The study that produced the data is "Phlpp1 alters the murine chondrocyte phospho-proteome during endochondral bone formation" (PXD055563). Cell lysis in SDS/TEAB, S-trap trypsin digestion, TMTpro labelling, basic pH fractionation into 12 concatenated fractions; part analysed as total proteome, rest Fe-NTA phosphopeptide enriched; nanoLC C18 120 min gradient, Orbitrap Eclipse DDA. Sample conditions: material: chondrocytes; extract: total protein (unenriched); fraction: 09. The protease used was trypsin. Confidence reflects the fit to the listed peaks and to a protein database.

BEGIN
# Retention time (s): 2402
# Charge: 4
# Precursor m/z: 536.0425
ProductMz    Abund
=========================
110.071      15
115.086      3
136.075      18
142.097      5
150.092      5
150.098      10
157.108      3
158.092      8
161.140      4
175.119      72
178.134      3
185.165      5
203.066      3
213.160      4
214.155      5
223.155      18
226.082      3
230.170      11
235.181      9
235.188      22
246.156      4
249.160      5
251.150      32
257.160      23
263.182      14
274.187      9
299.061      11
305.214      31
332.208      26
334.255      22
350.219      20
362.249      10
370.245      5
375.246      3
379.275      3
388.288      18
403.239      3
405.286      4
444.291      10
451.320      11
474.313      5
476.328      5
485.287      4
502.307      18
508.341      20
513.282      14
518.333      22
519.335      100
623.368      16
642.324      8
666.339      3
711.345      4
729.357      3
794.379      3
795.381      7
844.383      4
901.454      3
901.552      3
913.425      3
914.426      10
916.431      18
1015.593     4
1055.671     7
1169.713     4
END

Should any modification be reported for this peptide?
Yes, as follows: a TMTpro tag on K10 and a TMTpro tag on K13.

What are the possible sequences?
1. HLVYESDQNK[TMTpro]DGK[TMTpro] (secure, 99%)

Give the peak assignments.
451.320 y1
508.341 y2
623.368 y3
1055.671 y4
1169.713 y5
251.150 b2
350.219 b3
513.282 b4
642.324 b5
729.357 b6
844.383 b7
519.335 y4-H2O 2+
332.208 b3-H2O
711.345 b6-H2O
223.155 a2
485.287 a4
185.165 int LV-CO
203.066 int SD
213.160 int LV
110.071 imm. H
136.075 imm. Y
305.214 tag ion